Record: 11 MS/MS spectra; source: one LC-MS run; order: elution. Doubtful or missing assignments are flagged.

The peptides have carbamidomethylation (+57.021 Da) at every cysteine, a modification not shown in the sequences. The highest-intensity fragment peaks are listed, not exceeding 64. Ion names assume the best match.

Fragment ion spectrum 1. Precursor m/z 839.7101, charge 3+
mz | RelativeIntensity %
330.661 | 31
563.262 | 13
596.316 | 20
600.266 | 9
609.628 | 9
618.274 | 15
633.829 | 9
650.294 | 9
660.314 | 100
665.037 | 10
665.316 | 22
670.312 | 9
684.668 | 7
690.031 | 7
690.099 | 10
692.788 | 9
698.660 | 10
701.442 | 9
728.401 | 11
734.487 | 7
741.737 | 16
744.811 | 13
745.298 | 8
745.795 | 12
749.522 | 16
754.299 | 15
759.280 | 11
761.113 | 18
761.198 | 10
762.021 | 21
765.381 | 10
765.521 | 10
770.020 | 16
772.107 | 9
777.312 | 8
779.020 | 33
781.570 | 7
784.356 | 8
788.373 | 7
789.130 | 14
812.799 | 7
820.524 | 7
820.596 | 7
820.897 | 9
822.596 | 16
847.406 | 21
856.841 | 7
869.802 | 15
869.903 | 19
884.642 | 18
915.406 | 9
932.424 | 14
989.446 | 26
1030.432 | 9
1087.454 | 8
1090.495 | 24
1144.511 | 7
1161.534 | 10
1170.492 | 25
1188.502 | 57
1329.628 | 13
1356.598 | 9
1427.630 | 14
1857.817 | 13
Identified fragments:
330.661: y6²⁺
563.262: y5
596.316: y6-CH4SO
600.266: b6-H2O
618.274: b6
660.314: y6
665.316: y14²⁺
784.356: b17-H2O²⁺
788.373: y7
915.406: b9
932.424: y9
989.446: y10
1030.432: b10
1087.454: b11
1090.495: y11
1144.511: y12-NH3
1161.534: y12
1170.492: b12-H2O
1188.502: b12
1329.628: y14
1356.598: b14
1427.630: b15
1857.817: b20
Call: KSEDGTPAEDGTPAATGGSQPPSM(ox)GR
Assignment confidence: 0.90
Not ruled out: n/a

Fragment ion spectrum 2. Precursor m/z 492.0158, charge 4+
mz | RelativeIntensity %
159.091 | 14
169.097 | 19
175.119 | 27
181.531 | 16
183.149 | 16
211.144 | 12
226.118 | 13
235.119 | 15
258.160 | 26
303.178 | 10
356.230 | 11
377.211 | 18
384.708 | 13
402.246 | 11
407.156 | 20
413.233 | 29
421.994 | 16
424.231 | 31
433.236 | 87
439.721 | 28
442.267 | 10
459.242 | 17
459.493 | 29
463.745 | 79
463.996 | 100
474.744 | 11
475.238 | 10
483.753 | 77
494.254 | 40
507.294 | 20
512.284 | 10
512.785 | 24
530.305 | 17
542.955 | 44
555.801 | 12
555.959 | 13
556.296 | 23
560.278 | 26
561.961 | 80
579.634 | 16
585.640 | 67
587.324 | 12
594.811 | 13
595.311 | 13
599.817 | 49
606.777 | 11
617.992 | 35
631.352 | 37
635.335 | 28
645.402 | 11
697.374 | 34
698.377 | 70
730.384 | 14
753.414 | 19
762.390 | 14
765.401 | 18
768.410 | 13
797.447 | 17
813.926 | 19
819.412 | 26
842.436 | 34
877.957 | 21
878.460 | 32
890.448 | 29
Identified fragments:
175.119: y1
183.149: a2
211.144: b2
226.118: PAG internal
303.178: y2
384.708: y6²⁺
402.246: y3
424.231: y7-H2O²⁺
433.236: y7²⁺
463.745: y17⁴⁺
463.996: y17⁴⁺ iso1
507.294: b6
530.305: y4
542.955: y14³⁺
561.961: y15³⁺
585.640: y16³⁺
594.811: y10²⁺
595.311: y10²⁺ iso1
617.992: y17³⁺
631.352: y5
765.401: y13²⁺
768.410: y6
813.926: y14²⁺
842.436: y15²⁺
877.957: y16²⁺
878.460: y16²⁺ iso1
Call: LPAGPANRPPEPHTQVQR
Assignment confidence: 0.99
Not ruled out: n/a

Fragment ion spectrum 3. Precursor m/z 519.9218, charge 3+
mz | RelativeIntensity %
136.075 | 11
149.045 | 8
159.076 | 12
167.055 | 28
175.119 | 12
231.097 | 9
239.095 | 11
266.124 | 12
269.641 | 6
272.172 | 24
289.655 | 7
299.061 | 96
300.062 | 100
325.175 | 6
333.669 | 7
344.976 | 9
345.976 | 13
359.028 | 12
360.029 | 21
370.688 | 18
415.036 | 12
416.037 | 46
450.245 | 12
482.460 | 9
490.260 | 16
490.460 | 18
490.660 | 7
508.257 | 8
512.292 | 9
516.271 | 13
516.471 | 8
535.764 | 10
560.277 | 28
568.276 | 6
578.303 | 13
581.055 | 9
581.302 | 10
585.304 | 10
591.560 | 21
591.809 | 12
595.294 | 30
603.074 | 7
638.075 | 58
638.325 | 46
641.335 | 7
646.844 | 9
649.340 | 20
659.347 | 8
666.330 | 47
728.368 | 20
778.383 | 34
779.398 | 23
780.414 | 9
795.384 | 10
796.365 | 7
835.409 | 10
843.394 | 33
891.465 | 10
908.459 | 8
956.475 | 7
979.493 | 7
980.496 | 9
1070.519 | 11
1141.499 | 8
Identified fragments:
159.076: b2
175.119: y1
512.292: y4
535.764: y9²⁺
585.304: y10²⁺
641.335: y5
728.368: y6
843.394: y7
956.475: y8
1070.519: y9
Call: GTTEVNIDSETVHR
Assignment confidence: 0.90
Not ruled out: n/a
Probable co-eluting peptide: HQALQAEIAGHEPR (3+), giving b2 266.124, y2 272.172, b4 450.245, b5 578.303, y5 595.294, b6 649.340, y6 666.330, b7 778.383, b8 891.465, y8 908.459, y9 979.493

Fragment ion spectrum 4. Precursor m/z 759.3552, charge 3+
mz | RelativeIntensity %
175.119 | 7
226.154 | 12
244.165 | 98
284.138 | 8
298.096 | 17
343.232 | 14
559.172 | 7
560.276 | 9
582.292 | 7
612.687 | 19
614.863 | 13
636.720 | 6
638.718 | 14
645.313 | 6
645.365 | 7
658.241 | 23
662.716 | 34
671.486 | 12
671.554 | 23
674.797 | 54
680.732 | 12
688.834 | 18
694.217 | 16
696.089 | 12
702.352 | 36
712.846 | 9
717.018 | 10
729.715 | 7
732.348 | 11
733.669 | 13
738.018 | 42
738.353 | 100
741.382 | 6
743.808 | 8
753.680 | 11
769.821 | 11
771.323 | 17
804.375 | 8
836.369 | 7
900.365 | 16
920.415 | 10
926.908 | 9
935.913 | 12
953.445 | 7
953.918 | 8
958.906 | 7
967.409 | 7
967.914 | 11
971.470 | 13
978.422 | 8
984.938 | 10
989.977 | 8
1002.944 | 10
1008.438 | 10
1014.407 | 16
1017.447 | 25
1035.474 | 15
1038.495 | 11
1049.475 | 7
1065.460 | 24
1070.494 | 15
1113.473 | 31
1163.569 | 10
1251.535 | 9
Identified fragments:
226.154: y2-H2O
244.165: y2
298.096: b2
343.232: y3
559.172: b4
582.292: y9²⁺
658.241: b5
738.018: p-CH4SO³⁺
738.353: p-CH4SO³⁺ iso1
741.382: y6-H2O
753.680: p-NH3³⁺
771.323: b6
836.369: b7-CH4SO
900.365: b7
967.409: b15²⁺
967.914: b15²⁺ iso1
989.977: y16²⁺
1008.438: b16-NH3²⁺
1014.407: b8
1035.474: y8
1049.475: b9-CH4SO
1065.460: b17²⁺
1113.473: b9
1163.569: y9
Call: HCNM(ox)VLENVKEM(ox)WTEVPK
Assignment confidence: 0.99
Not ruled out: n/a

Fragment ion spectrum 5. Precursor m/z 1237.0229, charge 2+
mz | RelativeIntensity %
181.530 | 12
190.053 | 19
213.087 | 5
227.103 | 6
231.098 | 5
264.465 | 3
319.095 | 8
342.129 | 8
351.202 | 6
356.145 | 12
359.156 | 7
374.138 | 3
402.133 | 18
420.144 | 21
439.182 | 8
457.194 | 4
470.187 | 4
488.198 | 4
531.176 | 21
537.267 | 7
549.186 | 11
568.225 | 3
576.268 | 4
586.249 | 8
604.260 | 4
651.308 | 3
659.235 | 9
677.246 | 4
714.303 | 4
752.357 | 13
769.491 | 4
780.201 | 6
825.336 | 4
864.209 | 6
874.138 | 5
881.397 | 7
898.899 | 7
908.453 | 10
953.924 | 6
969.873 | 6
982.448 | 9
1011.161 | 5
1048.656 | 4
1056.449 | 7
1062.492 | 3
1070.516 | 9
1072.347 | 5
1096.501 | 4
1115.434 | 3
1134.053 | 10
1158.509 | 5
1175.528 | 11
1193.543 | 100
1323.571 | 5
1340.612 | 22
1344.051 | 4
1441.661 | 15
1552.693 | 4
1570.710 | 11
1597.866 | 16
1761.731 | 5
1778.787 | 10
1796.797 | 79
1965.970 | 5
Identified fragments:
190.053: b1
213.087: ET-H2O internal
227.103: PE internal
231.098: ET internal
319.095: b2
351.202: y3
356.145: b3-CH4SO
359.156: TEQ internal
402.133: b3-H2O
420.144: b3
457.194: PEET internal
488.198: ETEQ internal
531.176: b4-H2O
537.267: y5
549.186: b4
604.260: PEETF internal
651.308: y6
659.235: b5-H2O
677.246: b5
752.357: y7
881.397: y8
898.899: y16²⁺
953.924: y17-H2O²⁺
982.448: y9
1096.501: y10
1175.528: y11-H2O
1193.543: y11
1340.612: y12
1441.661: y13
1552.693: y14-H2O
1570.710: y14
1778.787: y16-H2O
1796.797: y16
Call: (ac)-M(ox)ETEQPEETFPNTETNGEFGK
Assignment confidence: 0.99
Not ruled out: n/a

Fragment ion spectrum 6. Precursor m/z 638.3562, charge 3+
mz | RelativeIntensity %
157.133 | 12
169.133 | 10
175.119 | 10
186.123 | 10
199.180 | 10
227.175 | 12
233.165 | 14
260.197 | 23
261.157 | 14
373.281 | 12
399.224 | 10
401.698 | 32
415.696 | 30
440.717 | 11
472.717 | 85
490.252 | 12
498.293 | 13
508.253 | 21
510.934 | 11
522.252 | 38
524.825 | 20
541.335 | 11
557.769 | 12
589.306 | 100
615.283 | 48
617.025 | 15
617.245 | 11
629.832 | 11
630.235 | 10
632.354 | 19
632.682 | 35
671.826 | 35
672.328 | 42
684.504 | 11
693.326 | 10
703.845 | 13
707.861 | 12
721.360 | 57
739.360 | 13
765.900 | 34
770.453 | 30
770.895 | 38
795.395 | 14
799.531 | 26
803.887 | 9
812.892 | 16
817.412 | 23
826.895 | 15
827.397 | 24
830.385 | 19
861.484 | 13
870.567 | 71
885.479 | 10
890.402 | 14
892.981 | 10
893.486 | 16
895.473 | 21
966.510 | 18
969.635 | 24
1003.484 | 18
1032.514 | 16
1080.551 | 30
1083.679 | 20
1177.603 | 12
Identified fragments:
186.123: b2
199.180: IL-CO internal
227.175: IL internal
260.197: y2
373.281: y3
399.224: VADL internal
415.696: b8²⁺
472.717: b9²⁺
522.252: b10²⁺
557.769: b11²⁺
615.283: b12²⁺
617.025: p-CH4SO³⁺
632.354: p-H2O³⁺
632.682: p-NH3³⁺
671.826: b13²⁺
672.328: b13²⁺ iso1
684.504: y6
693.326: b7
721.360: b14²⁺
770.895: b15²⁺
799.531: y7
830.385: b8
870.567: y8
892.981: y17²⁺
893.486: y17²⁺ iso1
969.635: y9
1083.679: y10
Call: KGTM(ox)TTGHNVADLVVILK
Assignment confidence: 0.99
Not ruled out: n/a

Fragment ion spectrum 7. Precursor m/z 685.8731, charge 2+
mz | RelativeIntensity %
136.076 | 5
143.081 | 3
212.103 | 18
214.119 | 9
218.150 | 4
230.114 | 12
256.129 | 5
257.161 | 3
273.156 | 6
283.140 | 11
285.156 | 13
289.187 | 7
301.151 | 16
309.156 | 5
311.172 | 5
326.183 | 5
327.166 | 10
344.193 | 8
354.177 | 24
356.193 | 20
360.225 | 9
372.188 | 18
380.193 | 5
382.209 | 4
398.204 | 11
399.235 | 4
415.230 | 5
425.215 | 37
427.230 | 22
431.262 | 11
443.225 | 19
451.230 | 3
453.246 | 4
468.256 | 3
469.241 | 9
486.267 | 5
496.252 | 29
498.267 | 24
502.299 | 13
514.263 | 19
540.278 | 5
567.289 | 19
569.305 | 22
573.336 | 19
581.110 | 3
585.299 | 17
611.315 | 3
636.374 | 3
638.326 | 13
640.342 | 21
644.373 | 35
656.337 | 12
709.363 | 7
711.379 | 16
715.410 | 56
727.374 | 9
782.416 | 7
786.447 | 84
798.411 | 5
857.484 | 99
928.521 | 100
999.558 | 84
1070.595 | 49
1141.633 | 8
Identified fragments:
218.150: y2
256.129: b3-H2O
640.342: y5
644.373: b7
709.363: y6-H2O
727.374: y6
Call: TATTVGISREHAK
Assignment confidence: 0.50
Not ruled out: n/a

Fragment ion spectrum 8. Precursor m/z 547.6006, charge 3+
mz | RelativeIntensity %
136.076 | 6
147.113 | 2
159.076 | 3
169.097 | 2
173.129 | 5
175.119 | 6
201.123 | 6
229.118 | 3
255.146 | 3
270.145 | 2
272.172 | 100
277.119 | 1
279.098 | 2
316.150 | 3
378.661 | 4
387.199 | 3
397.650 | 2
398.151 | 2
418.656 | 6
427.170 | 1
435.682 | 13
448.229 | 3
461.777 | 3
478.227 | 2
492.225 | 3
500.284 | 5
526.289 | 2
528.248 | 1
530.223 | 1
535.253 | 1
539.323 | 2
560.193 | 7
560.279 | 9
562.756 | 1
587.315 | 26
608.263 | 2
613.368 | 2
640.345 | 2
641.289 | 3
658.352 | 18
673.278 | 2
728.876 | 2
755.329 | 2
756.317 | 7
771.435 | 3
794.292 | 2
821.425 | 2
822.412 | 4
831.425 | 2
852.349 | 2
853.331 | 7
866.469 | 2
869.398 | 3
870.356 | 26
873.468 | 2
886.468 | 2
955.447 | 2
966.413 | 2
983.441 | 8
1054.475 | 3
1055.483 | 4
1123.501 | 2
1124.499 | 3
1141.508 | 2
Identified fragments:
159.076: AS internal
173.129: SL-CO internal
175.119: y1
201.123: SL internal
229.118: DL internal
255.146: y2-NH3
272.172: y2
316.150: SLD internal
387.199: y3
427.170: b7-NH3²⁺
435.682: b7²⁺
448.229: b4
492.225: b8²⁺
500.284: y4
560.193: HCFD internal
587.315: y5
608.263: b5
640.345: y6-H2O
641.289: PVHCF internal
658.352: y6
755.329: b6
756.317: PVHCFD internal
771.435: y7
852.349: b7-H2O
853.331: b7-NH3
870.356: b7
886.468: y8
955.447: a8
966.413: b8-NH3
983.441: b8
1054.475: b9
1055.483: b9 iso1
1123.501: b10-H2O
1124.499: b10-H2O iso1
1141.508: b10
Call: NPVHCFDLASLDPR
Assignment confidence: 0.99
Not ruled out: n/a

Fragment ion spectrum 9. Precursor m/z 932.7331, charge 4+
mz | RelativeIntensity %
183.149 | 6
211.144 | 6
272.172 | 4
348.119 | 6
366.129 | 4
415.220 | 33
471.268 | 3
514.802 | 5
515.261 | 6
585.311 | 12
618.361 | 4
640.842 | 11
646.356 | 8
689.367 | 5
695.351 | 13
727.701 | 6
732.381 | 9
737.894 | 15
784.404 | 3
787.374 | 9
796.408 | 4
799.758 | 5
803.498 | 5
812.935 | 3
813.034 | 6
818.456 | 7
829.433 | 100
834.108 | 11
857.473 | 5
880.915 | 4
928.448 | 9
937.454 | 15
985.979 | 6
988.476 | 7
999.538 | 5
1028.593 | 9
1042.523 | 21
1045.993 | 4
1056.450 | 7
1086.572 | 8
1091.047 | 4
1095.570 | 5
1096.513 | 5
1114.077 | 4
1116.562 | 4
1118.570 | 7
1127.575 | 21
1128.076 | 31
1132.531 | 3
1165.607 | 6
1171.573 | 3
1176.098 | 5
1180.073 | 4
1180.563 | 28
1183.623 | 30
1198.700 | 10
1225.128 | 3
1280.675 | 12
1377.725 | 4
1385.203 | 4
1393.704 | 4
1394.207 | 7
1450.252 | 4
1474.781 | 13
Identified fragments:
183.149: PI-CO internal
211.144: PI internal
272.172: y2
415.220: y7²⁺
471.268: y4
585.311: y5
640.842: y12²⁺
689.367: y13²⁺
732.381: y6
737.894: y14²⁺
784.404: b21³⁺
829.433: y7
999.538: y9
1042.523: y19-H2O²⁺
1086.572: y10
1116.562: y30³⁺
1118.570: b20-H2O²⁺
1127.575: b20²⁺
1128.076: b20²⁺ iso1
1165.607: y11-H2O
1176.098: b21²⁺
1183.623: y11
1198.700: b11
1280.675: y12
1377.725: y13
1393.704: b26²⁺
1394.207: b26²⁺ iso1
1450.252: b27²⁺
1474.781: y14
Call: AVPIPPHPIYIPPSM(ox)M(ox)EHTLPPPPSGLPFNAQPR
Assignment confidence: 0.90
Not ruled out: n/a

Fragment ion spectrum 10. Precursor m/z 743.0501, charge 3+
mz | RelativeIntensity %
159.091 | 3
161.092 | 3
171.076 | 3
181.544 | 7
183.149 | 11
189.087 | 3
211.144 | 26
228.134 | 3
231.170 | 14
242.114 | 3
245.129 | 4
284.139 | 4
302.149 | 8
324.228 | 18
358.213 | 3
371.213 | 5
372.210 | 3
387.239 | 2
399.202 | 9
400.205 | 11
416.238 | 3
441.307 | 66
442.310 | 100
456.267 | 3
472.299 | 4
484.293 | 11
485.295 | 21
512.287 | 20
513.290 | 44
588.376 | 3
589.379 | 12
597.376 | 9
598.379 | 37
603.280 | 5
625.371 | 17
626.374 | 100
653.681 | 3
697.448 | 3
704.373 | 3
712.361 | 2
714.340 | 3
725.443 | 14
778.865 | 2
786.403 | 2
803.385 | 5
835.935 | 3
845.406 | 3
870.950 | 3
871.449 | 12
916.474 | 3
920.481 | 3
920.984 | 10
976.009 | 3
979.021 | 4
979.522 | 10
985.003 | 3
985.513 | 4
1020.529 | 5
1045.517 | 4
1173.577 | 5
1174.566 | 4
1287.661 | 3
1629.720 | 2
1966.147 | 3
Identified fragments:
161.092: a2
171.076: b2-H2O
189.087: b2
242.114: b3-H2O
704.373: b13-NH3²⁺
712.361: y12²⁺
714.340: y6-H2O
803.385: y7
870.950: y15²⁺
916.474: y8
920.481: y16²⁺
976.009: y17-NH3²⁺
1045.517: y9
1173.577: y10
Call: TSAQVAVFHLQEIAEDELAR
Assignment confidence: 0.90
Not ruled out: n/a

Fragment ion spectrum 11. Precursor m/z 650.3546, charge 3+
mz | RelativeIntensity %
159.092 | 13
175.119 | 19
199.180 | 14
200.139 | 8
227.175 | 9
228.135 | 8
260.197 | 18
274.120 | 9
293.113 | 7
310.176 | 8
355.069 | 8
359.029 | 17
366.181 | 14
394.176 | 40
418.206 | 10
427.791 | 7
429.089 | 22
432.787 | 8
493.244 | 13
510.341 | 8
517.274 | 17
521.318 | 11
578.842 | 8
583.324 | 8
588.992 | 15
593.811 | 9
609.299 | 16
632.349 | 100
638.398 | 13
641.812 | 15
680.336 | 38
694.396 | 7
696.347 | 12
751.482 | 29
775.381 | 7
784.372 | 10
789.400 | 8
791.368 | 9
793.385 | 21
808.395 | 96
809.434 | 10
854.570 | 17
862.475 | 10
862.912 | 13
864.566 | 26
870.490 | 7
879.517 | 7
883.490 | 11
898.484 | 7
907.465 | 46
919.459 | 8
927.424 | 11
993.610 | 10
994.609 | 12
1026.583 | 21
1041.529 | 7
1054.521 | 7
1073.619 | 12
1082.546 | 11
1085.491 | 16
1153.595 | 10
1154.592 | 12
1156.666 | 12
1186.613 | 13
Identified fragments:
260.197: y2
432.787: y7²⁺
510.341: y4
578.842: y9²⁺
588.992: y15³⁺
638.398: y5
751.482: y6
793.385: b8
864.566: y7
993.610: y8
994.609: y8 iso1
1085.491: b10
1156.666: y9
Call: SPHSGDVLYELLQHILK
Assignment confidence: 0.90
Not ruled out: n/a

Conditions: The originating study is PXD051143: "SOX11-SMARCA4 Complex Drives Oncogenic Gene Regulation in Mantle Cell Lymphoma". Sample origin: Homo sapiens. The sample: strain: JVM2; material: nuclear protein extract; genotype: BioID2 only (control); treatment: doxycycline 0.1 ug/mL and biotin 50 uM; time: 24 h; extract: streptavidin pull-down of biotinylated proteins. Cleavage enzyme: trypsin. Acquired on Orbitrap Fusion Lumos with HCD.